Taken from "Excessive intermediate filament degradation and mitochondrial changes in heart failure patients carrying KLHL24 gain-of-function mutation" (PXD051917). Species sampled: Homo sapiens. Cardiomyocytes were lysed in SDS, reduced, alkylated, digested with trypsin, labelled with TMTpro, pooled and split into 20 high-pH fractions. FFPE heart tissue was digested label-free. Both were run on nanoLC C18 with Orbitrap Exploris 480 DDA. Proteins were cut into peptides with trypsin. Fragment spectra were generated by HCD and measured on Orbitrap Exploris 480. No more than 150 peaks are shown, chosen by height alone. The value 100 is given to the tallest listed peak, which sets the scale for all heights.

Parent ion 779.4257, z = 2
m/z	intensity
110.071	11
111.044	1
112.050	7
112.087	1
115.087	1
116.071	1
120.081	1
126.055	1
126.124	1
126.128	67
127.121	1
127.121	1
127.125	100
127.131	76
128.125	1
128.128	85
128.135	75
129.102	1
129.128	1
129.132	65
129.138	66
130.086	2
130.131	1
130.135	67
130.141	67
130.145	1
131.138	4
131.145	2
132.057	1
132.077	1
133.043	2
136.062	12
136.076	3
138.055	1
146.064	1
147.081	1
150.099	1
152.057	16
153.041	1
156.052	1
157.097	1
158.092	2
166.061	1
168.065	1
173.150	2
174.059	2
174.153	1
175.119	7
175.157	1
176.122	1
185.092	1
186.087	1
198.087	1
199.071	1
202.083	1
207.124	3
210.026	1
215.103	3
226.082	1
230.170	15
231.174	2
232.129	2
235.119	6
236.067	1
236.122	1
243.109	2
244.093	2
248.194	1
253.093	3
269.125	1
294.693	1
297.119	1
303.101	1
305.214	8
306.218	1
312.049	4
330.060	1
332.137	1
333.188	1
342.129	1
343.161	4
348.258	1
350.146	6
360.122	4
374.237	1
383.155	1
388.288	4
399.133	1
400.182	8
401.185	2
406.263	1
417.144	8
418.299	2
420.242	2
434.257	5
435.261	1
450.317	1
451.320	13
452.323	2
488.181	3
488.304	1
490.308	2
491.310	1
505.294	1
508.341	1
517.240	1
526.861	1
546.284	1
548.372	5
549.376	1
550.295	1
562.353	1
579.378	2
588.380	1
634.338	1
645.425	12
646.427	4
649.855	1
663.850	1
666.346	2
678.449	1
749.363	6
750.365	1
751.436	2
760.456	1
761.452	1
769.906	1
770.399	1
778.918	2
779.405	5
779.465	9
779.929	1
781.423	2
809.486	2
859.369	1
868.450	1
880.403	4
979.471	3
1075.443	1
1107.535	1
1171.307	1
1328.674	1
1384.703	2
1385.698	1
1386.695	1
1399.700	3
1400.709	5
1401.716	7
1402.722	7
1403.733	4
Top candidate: [+304.2071]-EAEDMVQK[+304.2071] (fairly confident)
Molecular formula: C54[13C]14H114N12[15N]4O22S
Precursor mass error: +0.2 ppm
Protein: Mitotic spindle assembly checkpoint protein MAD1 (MAD1L1, Q9Y6D9)
Residues: 437-444
Observed mass: 1556.837 Da
Residues whose order the peaks leave open: none
Explained peaks: 126.124 = tag reporter | 126.128 = tag reporter | 127.121 = tag reporter | 127.121 = tag reporter | 127.125 = tag reporter | 127.131 = tag reporter | 128.125 = tag reporter | 128.128 = tag reporter | 128.135 = tag reporter | 129.128 = tag reporter | 129.132 = tag reporter | 129.138 = tag reporter | 130.131 = tag reporter | 130.135 = tag reporter | 130.141 = tag reporter | 130.145 = tag reporter | 131.138 = tag reporter | 131.145 = tag reporter | 305.214 = whole tag | 306.218 = whole tag+i | 406.263 = a1 | 434.257 = b1 | 435.261 = b1+i | 451.320 = y1 | 452.323 = y1+i | 505.294 = b2 | 562.353 = y2-NH3 | 579.378 = y2 | 634.338 = b3 | 678.449 = y3 | 749.363 = b4 | 750.365 = b4+i | 809.486 = y4 | 880.403 = b5 | 979.471 = b6 | 1107.535 = b7